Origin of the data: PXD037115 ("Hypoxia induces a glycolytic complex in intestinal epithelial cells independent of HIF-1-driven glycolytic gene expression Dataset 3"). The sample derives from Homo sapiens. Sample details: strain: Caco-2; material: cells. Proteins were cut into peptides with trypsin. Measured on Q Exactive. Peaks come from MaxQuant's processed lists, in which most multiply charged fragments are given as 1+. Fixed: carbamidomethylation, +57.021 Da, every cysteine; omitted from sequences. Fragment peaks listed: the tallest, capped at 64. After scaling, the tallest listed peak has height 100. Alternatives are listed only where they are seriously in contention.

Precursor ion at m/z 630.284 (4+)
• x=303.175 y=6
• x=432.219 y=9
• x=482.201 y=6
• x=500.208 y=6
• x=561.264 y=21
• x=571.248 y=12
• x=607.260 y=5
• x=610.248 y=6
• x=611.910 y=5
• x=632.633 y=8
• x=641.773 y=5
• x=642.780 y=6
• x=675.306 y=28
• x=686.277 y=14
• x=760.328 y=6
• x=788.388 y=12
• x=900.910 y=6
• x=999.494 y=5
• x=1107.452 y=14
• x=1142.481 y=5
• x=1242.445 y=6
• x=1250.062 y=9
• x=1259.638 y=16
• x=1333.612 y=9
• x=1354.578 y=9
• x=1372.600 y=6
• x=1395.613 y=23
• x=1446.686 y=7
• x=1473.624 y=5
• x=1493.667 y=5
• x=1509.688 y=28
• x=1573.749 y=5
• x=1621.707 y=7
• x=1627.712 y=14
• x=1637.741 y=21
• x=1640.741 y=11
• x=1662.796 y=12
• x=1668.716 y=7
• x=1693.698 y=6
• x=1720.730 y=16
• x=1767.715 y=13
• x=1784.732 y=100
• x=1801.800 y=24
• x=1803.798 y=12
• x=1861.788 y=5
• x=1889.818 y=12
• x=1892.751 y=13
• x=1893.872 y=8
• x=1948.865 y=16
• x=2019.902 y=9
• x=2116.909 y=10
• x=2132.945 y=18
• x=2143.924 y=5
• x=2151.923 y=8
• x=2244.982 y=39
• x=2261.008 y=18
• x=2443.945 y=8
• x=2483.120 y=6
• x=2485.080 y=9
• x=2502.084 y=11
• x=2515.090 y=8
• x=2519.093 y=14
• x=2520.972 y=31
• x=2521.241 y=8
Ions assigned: none made
Ranking: unidentified
Observed mass: 2517.107 Da